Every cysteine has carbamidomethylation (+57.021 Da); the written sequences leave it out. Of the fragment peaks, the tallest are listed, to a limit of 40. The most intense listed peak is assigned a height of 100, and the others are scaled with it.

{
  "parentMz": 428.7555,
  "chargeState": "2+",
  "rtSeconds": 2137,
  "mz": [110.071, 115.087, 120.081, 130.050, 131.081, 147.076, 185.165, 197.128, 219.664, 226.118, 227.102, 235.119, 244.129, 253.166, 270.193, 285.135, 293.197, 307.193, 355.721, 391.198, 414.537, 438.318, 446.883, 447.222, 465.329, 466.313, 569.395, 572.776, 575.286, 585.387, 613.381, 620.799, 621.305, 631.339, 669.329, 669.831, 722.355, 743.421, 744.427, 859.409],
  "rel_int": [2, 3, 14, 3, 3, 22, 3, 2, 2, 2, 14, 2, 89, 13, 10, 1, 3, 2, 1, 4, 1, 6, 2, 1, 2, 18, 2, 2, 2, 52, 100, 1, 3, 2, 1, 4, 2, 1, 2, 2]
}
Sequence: IRPVFPQ
Estimated probability: 0.98
Also possible: none close
Elemental formula: C41H65N11O9
Cleavages seen: 5 of 6
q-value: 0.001
Organism: Rattus norvegicus
Peptide ends: one end was not made by the enzyme
Order not fixed by the main ion series: P3-V4
Annotated peaks: 120.081: imm(F) | 130.050: y1-NH3 | 147.076: y1 | 197.128: PV internal | 226.118: y2-H2O | 227.102: y2-NH3 | 244.129: y2 | 253.166: b2-NH3 | 270.193: b2 | 307.193: b5++ | 355.721: b6++ | 391.198: y3 | 438.318: a4 | 466.313: b4 | 585.387: a5 | 613.381: b5 | 743.421: y6

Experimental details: organism=Rattus norvegicus. Experimental condition: material: decellularized polycaprolactone fiber reinforced biotube. Proteins were cut into peptides with trypsin. Mass spectrometer Orbitrap Fusion, fragmentation HCD.